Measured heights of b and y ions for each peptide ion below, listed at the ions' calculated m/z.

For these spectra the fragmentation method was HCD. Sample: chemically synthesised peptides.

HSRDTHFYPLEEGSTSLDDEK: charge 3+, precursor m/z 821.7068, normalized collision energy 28
147.1128  8 (y1+)
276.1554  16 (y2+)
367.6701  28 (b6++)
391.1823  8 (y3+)
441.2043  80 (b7++)
496.2263  12 (b4+)
506.2093  4 (y4+)
522.7360  100 (b8++)
571.2623  16 (b9++)
627.8044  24 (b10++)
692.3256  24 (b11++)
706.3254  8 (y6+)
710.3279  64 (y13++)
734.3329  12 (b6+)
756.8469  24 (b12++)
791.8596  20 (y14++)
807.3730  8 (y7+)
881.4012  20 (b7+)
894.4051  8 (y8+)
951.4266  28 (y9+)
1036.9690  4 (b18++)
1044.4646  56 (b8+)
1080.4691  20 (y10+)
1094.4825  12 (b19++)
1159.0038  4 (b20++)
1209.5117  20 (y11+)
1322.5958  8 (y12+)
1419.6486  40 (y13+)

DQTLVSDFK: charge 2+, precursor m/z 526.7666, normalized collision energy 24
147.1128  4 (y1+)
244.0928  80 (b2+)
294.1812  31 (y2+)
345.1405  24 (b3+)
405.2238  1 (y7++)
409.2082  5 (y3+)
458.2245  8 (b4+)
469.2531  2 (y8++)
496.2402  39 (y4+)
557.2930  5 (b5+)
595.3086  56 (y5+)
708.3926  41 (y6+)
809.4404  100 (y7+)

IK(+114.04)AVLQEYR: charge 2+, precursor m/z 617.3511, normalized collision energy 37
175.1190  32 (y1+)
338.1823  21 (y2+)
356.2292  5 (b2+)
427.2664  6 (b3+)
467.2249  5 (y3+)
526.3348  3 (b4+)
560.8091  4 (y8++)
595.2834  11 (y4+)
639.4188  1 (b5+)
708.3675  29 (y5+)
807.4359  34 (y6+)
878.4730  100 (y7+)
1120.6110  17 (y8+)

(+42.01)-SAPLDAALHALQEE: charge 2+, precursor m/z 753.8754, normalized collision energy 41
148.0604  100 (y1+)
201.0870  5 (b2+)
277.1030  20 (y2+)
298.1397  60 (b3+)
405.1616  11 (y3+)
411.2238  9 (b4+)
518.2457  7 (y4+)
526.2507  18 (b5+)
597.2878  62 (b6+)
668.3250  70 (b7+)
726.3417  41 (y6+)
781.4091  15 (b8+)
839.4258  10 (y7+)
910.4629  11 (y8+)
918.4680  46 (b9+)
981.5000  9 (y9+)
989.5051  39 (b10+)
1096.5270  18 (y10+)
1102.5891  13 (b11+)
1209.6110  8 (y11+)
1230.6477  4 (b12+)
1306.6637  3 (y12+)

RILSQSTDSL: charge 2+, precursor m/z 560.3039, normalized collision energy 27
132.1019  29 (y1+)
219.1339  60 (y2+)
270.1924  7 (b2+)
299.6872  2 (b5++)
334.1609  10 (y3+)
343.2032  6 (b6++)
383.2765  36 (b3+)
435.2086  3 (y4+)
451.2405  9 (b8++)
470.3085  12 (b4+)
494.7565  31 (b9++)
522.2406  7 (y5+)
598.3671  50 (b5+)
650.2991  2 (y6+)
685.3992  35 (b6+)
737.3312  5 (y7+)
786.4468  39 (b7+)
901.4738  100 (b8+)
988.5058  49 (b9+)

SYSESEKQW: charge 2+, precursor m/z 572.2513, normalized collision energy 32
205.0972  43 (y1+)
251.1026  89 (b2+)
333.1557  21 (y2+)
338.1347  19 (b3+)
461.2507  36 (y3+)
467.1772  5 (b4+)
590.2933  12 (y4+)
677.3253  59 (y5+)
806.3679  21 (y6+)
811.3469  4 (b7+)
893.4000  100 (y7+)
939.4054  29 (b8+)

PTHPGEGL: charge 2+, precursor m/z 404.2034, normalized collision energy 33
132.1019  89 (y1+)
189.1234  71 (y2+)
199.1077  3 (b2+)
217.1133  3 (b4++)
245.6241  30 (b5++)
310.1454  21 (b6++)
336.1666  68 (b3+)
338.6561  16 (b7++)
375.1874  7 (y4+)
472.2402  100 (y5+)
490.2408  20 (b5+)
609.2991  3 (y6+)
619.2834  21 (b6+)
676.3049  38 (b7+)
710.3468  17 (y7+)

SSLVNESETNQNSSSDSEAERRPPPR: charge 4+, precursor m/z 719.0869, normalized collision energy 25
175.0713  2 (b2+)
288.1554  17 (b3+)
387.2238  10 (b4+)
501.2667  2 (b5+)
597.8206  3 (y10++)
630.3093  3 (b6+)
642.9719  2 (y17+++)
676.6545  7 (y18+++)
717.3414  2 (b7+)
719.6687  51 (y19+++)
748.6794  45 (y20+++)
791.6935  22 (y21+++)
829.7079  100 (y22+++)
862.7307  38 (y23+++)
900.4254  6 (y24+++)